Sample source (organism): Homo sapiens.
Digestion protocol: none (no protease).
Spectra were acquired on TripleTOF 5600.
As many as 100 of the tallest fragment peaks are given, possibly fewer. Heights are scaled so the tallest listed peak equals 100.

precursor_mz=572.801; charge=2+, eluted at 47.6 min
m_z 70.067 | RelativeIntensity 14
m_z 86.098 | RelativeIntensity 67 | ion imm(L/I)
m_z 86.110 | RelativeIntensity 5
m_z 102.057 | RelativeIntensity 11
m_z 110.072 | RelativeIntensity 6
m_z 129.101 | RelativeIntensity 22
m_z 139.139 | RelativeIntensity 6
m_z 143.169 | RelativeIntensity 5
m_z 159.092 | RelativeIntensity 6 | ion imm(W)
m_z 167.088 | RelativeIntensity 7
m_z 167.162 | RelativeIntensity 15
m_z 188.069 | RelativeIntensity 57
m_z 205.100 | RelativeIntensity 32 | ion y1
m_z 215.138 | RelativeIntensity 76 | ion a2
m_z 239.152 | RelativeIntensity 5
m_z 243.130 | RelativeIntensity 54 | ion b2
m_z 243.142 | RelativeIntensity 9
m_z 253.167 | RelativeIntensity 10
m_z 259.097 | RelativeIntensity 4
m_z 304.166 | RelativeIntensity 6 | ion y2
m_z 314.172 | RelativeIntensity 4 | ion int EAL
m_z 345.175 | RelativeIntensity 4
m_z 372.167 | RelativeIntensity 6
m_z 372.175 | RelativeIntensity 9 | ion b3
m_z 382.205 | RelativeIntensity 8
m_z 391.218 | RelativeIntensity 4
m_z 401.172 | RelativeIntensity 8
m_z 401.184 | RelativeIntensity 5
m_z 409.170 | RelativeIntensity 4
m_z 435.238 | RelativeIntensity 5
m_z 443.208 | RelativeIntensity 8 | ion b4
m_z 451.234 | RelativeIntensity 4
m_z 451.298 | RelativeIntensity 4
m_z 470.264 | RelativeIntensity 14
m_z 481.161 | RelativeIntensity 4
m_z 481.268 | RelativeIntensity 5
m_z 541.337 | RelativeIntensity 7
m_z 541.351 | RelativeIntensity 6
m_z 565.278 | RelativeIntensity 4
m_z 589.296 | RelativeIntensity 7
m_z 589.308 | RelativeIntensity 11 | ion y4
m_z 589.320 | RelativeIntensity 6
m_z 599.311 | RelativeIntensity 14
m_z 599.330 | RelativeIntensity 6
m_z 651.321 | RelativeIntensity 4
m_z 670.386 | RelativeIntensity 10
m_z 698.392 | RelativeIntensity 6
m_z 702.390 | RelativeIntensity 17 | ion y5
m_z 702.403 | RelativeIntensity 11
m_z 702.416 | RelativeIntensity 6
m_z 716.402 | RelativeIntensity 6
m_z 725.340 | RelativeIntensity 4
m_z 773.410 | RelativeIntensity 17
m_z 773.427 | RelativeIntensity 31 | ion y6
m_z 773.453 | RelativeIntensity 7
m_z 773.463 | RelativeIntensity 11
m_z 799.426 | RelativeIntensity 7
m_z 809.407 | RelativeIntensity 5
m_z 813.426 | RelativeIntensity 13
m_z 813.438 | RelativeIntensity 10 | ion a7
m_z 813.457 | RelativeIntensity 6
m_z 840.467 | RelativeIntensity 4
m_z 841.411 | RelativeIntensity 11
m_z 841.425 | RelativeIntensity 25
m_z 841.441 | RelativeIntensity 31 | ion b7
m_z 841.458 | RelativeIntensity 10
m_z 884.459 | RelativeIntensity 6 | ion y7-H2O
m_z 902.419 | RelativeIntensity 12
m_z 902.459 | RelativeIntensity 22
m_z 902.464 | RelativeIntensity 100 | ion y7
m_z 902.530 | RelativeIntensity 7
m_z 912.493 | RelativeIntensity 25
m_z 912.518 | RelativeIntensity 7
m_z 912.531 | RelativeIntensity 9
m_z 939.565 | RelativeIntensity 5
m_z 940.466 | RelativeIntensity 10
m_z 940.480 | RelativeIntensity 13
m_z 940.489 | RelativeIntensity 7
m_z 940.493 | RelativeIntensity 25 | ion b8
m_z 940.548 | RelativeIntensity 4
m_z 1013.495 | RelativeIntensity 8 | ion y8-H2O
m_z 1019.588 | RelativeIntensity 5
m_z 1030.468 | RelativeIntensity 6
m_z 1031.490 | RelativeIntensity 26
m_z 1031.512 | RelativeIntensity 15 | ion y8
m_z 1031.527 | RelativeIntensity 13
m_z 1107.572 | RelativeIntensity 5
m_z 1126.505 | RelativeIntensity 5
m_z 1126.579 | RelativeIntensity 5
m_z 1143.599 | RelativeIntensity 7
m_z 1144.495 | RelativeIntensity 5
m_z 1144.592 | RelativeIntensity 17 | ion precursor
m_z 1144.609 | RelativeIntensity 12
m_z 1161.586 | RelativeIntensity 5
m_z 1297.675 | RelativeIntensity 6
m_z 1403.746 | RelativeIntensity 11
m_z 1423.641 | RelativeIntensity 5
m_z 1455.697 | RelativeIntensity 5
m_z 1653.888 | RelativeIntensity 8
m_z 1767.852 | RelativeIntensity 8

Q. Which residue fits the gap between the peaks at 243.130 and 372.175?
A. The distance between the peaks is 129.045, which fits the residue mass of glutamate (E), 129.043.

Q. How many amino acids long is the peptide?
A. Number of residues: 9.

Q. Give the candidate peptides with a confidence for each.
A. LEEALREVW
Chance of being right: 99%
Next best: none